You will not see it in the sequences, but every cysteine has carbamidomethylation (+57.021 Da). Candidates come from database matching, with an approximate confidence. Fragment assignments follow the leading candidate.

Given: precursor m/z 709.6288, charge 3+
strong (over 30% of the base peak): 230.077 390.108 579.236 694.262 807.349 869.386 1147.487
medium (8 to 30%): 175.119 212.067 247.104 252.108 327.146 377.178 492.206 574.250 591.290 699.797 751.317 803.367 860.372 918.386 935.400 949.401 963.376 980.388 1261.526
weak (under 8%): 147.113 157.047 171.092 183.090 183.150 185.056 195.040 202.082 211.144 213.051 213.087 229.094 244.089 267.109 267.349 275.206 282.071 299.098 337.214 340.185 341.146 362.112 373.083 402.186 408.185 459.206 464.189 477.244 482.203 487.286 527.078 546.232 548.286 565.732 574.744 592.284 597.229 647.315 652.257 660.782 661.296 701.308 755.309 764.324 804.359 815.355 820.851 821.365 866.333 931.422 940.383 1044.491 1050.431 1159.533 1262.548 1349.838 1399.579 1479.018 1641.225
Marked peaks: 175.119: y(1) +R, 377.178: y(3) +SD, 492.206: y(4) +D, 579.236: y(5) +S, 694.262: y(6) +D, 807.349: y(7) +L, 935.400: y(8) +Q, 1050.431: y(9) +D, 1147.487: y(10) +P, 574.250: y(10)²⁺, 1261.526: y(11) +N, 699.797: y(12)²⁺ +H, 764.324: y(13)²⁺ +E, 820.851: y(14)²⁺ +L, 869.386: y(15)²⁺ +P, 949.401: y(16)²⁺ +C, 230.077: b(2) +DN, 390.108: b(3) +C, 980.388: b(8), 918.386: y(8)-NH3, 459.206: y(8)-H2O²⁺, 565.732: y(10)-NH3²⁺, 755.309: y(13)-H2O²⁺, 860.372: y(15)-H2O²⁺, 212.067: b(2)-H2O, 213.051: b(2)-NH3, 373.083: b(3)-NH3, 652.257: b(11)-NH3²⁺, 202.082: a(2), 362.112: a(3), 183.150: internal PL-CO, 211.144: internal PL, 213.087: internal PD, 252.108: internal HN, 267.109: internal EH, 340.185: internal PLE, 341.146: internal PDQ, 464.189: internal HNPD, 477.244: internal PLEH, 591.290: internal PLEHN
Peptide: DNCPLEHNPDQLDSDSDR
How sure: 0.99
Formula: C83H127N27O37S
Calculated mass: 2125.8607 Da
Mass error: +1.8 ppm
Matched intensity: 76%
Backbone bonds with an ion: 15 of 17
From protein: Thrombospondin-1 (THBS1, P07996)
Precursor neutral mass: 2125.865 Da
Residues whose order the peaks leave open: D1-N2, S16-D17

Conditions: The sample was prepared from Homo sapiens. The sample: material: peripheral blood mononuclear cell nuclear extract; treatment: none (nuclear proteome); extract: nuclear extract, FASP digest; method: label-free, SAX fractionation; fraction: SAX pH 4. Peptides were fragmented with HCD.